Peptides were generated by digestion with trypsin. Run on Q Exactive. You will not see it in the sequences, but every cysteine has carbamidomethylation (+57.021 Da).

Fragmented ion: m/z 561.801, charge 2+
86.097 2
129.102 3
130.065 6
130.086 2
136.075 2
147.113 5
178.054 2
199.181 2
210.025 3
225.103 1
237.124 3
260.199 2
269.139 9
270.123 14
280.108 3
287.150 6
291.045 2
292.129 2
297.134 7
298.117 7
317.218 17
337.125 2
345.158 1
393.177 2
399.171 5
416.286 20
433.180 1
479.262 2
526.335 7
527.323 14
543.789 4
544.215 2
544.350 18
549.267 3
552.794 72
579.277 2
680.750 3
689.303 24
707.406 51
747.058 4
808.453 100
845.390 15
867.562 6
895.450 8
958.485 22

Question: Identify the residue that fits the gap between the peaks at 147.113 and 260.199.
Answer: The spacing of 113.086 matches leucine or isoleucine (L/I), whose residue mass is 113.084.

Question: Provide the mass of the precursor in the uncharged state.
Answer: Mass (neutral) 1121.587 Da, computed as (m/z − 1.00728) × 2.

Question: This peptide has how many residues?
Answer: Residue count: 9.

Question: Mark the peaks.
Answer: 147.113 [y1 +K], 260.199 [y2 +L], 317.218 [y3 +G], 416.286 [y4 +V], 544.350 [y5 +Q], 707.406 [y6 +Y], 808.453 [y7 +T], 129.102 [y1-H2O], 130.086 [y1-NH3], 527.323 [y5-NH3], 297.134 [b2-H2O], 298.117 [b2-NH3], 399.171 [b3-NH3], 689.303 [b5-H2O], 845.390 [b7-H2O], 958.485 [b8-H2O], 287.150 [a2], 552.794 [precursor-H2O^2], 292.129 [internal YQ], 393.177 [internal TYQ], 86.097 [imm. L/I], 136.075 [imm. Y]

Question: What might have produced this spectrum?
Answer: QWTYQVGLK (99%)